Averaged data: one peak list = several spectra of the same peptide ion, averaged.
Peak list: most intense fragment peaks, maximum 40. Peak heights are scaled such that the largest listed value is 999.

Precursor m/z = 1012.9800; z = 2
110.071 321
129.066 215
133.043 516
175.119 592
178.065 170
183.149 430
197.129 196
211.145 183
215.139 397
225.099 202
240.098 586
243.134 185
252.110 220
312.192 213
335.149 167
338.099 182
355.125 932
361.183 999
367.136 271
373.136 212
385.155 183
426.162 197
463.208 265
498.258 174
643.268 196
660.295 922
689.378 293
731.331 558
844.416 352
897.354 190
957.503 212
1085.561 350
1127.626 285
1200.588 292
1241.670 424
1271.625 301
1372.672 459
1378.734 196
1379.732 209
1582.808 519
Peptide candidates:
  ELC[Carbamidomethyl]QN[Deamidated]HN[Deamidated]IPVELIQC[Carbamidomethyl]R | 60%
  ELC[Carbamidomethyl]Q[Deamidated]N[Deamidated]HNIPVELIQC[Carbamidomethyl]R | 30%
These differ only in where the modification sits.
Protein's organism: Escherichia coli
Ion assignments (first sequence):
110.071 321 immonium H
129.066 215 ?
133.043 516 immonium C(cam)
175.119 592 y1
178.065 170 ?
183.149 430 ?
197.129 196 ?
211.145 183 ?
215.139 397 a2
225.099 202 ?
240.098 586 ?
243.134 185 b2
252.110 220 ?
312.192 213 ?
335.149 167 y2
338.099 182 ?
355.125 932 ?
361.183 999 ?
367.136 271 ?
373.136 212 ?
385.155 183 b3-H2O
426.162 197 ?
463.208 265 y3
498.258 174 ?
643.268 196 ?
660.295 922 ?
689.378 293 y5
731.331 558 ?
844.416 352 ?
897.354 190 ?
957.503 212 ?
1085.561 350 ?
1127.626 285 y9
1200.588 292 ?
1241.670 424 ?
1271.625 301 ?
1372.672 459 ?
1378.734 196 ?
1379.732 209 ?
1582.808 519 ?

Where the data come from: Sample source (organism): Escherichia coli. Fragmentation method: HCD.